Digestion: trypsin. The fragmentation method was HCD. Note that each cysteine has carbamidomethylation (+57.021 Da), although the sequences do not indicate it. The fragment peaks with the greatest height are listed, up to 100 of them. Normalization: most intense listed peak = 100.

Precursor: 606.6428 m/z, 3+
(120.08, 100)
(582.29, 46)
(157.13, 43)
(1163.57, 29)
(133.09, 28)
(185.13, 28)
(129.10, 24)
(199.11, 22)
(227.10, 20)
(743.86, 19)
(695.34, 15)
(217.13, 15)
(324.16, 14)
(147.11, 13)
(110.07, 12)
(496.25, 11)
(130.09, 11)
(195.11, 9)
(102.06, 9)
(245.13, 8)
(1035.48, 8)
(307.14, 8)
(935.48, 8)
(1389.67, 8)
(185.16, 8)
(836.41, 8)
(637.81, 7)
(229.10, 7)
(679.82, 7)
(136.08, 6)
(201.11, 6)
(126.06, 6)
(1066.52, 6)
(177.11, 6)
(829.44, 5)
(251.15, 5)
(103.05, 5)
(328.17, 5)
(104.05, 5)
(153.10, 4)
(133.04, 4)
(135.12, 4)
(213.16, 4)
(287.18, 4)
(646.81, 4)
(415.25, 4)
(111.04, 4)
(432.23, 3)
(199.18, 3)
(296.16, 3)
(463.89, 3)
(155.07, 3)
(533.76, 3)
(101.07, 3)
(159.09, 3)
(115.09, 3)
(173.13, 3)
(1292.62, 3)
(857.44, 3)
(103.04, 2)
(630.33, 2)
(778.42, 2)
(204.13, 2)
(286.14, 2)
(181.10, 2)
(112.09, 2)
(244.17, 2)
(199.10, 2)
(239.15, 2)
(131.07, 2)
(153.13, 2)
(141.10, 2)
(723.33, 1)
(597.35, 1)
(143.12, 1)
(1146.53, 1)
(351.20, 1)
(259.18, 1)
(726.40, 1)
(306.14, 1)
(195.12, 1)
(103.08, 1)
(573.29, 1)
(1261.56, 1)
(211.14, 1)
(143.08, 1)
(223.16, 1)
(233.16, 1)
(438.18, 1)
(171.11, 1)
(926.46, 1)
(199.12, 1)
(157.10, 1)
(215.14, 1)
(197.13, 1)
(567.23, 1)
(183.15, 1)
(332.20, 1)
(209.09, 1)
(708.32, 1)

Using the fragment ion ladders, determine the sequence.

Precursor neutral mass is 1816.907 Da (m/z 606.6428, charge state 3+).

y ions in order from the C-terminus, measured from water plus a proton (19.018):
y1 147.11: +128.09 = K
y2 307.14: +160.03 = C(+57.02)
y3 438.18: +131.04 = M
y4 567.23: +129.05 = E
y5 723.33: +156.10 = R
y6 836.41: +113.08 = L/I
y7 935.48: +99.07 = V
y8 1066.52: +131.04 = M
y9 1163.57: +97.05 = P
y10 1292.62: +129.05 = E
y11 1389.67: +97.05 = P
Step from the last y ion to MH+: 428.24 = an open gap

b fragments, read from the N-terminus, starting with one proton (1.007):
b2 185.13: +184.12 = a gap that could be A + L/I
b3 332.20: +147.07 = F

Across the two ladders, b 332.20 to the complement of y 1389.67: 97.05 = P

These steps get as far as {184.12}FPPEPMVLREMCK, leaving the gaps open. Any L could be I.

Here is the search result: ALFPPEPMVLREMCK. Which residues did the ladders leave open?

- AL: calculated 184.121, observed 184.12
Whole peptide: calculated 1816.904 Da, measured 1816.907.

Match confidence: very high, 99%
Explained peaks:
102.06	imm(E)
104.05	imm(M)
112.09	imm(R-NH3)
120.08	imm(F)
129.10	y1-H2O
130.09	y1-NH3
133.04	imm(C(cam))
147.11	y1
157.13	a2
185.13	b2
185.16	int(VL-CO)
195.11	int(PP)
199.11	int(PE-CO)
201.11	int(PM-CO)
209.09	int(PE-H2O)
213.16	int(VL)
217.13	int(FP-CO)
227.10	int(PE)
229.10	int(PM)
245.13	int(FP)
306.14	int(PPE-H2O)
307.14	y2
324.16	int(PPE)
328.17	int(PMV)
332.20	b3
438.18	y3
496.25	y12³⁺
533.76	y8²⁺
567.23	y4
573.29	y9-H2O²⁺
582.29	y9²⁺
597.35	int(PMVLR)
637.81	y10-H2O²⁺
646.81	y10²⁺
695.34	y11²⁺
723.33	y5
726.40	int(PMVLRE)
743.86	y12²⁺
836.41	y6
935.48	y7
1066.52	y8
1163.57	y9
1292.62	y10
1389.67	y11